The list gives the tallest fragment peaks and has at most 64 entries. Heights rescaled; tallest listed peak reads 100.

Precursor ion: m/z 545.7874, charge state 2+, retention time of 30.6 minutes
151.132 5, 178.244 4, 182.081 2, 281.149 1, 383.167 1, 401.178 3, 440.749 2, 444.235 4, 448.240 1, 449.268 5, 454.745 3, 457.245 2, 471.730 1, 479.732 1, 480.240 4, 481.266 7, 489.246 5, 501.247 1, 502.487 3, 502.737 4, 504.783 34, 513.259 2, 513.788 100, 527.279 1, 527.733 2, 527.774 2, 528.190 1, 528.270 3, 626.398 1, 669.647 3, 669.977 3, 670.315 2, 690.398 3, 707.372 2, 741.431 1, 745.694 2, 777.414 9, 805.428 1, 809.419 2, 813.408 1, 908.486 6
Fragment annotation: 383.167: b3-H2O; 401.178: b3; 449.268: y8-CH4SO++; 471.730: b8-NH3++; 480.240: b8++; 481.266: y8++; 513.788: precursor-CH4SO++; 626.398: y6-CH4SO; 690.398: y6; 805.428: y7
Best match: ERDRAM(ox)LAL
Estimated probability: 90%
PTMs: oxidation on M6 | Chemical formula: C44H79N15O15S | Calculated monoisotopic mass: 1089.5601 Da | Matched intensity: 53% | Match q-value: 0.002 | Organism: Homo sapiens | Precursor neutral mass: 1089.560 Da | Order not fixed by the main ion series: R4-A8

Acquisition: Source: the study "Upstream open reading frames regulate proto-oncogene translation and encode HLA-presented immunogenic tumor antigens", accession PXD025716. Biological source: Homo sapiens. Protease: none. Frag. method: CID.